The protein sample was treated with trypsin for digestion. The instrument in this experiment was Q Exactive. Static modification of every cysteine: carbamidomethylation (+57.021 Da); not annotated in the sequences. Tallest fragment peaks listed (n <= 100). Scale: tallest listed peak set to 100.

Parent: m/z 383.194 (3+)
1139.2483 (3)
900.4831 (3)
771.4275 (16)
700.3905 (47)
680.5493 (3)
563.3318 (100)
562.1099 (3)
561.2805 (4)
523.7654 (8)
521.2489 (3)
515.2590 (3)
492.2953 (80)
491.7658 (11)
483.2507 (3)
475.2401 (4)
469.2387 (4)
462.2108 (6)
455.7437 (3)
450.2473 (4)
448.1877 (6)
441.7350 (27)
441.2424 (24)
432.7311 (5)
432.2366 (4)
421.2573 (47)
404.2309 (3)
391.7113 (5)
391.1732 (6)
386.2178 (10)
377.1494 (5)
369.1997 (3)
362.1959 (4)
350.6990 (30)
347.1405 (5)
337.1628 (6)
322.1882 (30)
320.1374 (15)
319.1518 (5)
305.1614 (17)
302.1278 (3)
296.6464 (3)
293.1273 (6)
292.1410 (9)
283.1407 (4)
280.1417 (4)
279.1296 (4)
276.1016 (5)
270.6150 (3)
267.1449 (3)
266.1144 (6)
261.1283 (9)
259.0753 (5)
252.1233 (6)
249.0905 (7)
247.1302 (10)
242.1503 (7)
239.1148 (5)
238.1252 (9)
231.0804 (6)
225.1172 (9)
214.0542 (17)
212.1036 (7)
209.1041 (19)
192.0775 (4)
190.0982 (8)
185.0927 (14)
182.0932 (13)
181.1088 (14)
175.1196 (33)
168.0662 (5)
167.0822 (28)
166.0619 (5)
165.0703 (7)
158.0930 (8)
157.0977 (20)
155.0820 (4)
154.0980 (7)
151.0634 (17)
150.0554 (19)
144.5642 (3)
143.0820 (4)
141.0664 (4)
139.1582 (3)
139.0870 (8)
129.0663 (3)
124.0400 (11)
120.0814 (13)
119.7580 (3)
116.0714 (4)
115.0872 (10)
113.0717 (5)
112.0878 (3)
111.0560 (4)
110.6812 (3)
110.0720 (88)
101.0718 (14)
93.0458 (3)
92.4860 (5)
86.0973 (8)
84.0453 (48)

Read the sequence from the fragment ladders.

The neutral mass is 1146.560 Da for the 3+ precursor at m/z 383.194.

In the y series, reading runs from the C-terminus and begins at water plus a proton (19.018):
y1 175.1196: +156.1018 = R
y2 322.1882: +147.0686 = F
y3 421.2573: +99.0691 = V
y4 492.2953: +71.0380 = A
y5 563.3318: +71.0365 = A
y6 700.3905: +137.0587 = H
y7 771.4275: +71.0370 = A
Final y -> MH+: 376.14 = residues not identified by this step

The b series goes from the N-terminus, and its starting value is a proton (1.007):
b2 249.0905: +248.0832 = possibly M(+15.99) + T
b3 377.1494: +128.0589 = Q
b4 448.1877: +71.0383 = A

Sequence with mass gaps: [248.0832]QAHAAVFR.

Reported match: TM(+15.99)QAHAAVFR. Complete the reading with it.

248.0832: TM(+15.99), 248.083 by calculation
Its calculated mass is 1146.560 Da, and the precursor gives 1146.560.

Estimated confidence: confident
Fragment assignments:
84.05,immonium Q-NH3
101.07,immonium Q
110.07,immonium H
112.09,immonium R-NH3
115.09,AA-CO internal
120.08,immonium F
143.08,AA internal
158.09,y1-NH3
175.12,y1
181.11,AH-CO internal
185.09,b2-CH4SO
209.10,AH internal
231.08,b2-H2O
242.15,AAV internal
249.09,b2
276.10,M(+15.99)Q internal
280.14,AHA internal
293.13,b5(2+)
305.16,y2-NH3
322.19,y2
337.16,QAH internal
347.14,M(+15.99)QA internal
350.70,y6(2+)
377.15,b3
386.22,y7(2+)
404.23,y3-NH3
421.26,y3
441.74,y8-NH3(2+)
448.19,b4
450.25,y8(2+)
491.77,y9-CH4SO(2+)
492.30,y4
521.25,b5-CH4SO
523.77,y9(2+)
563.33,y5
700.39,y6
771.43,y7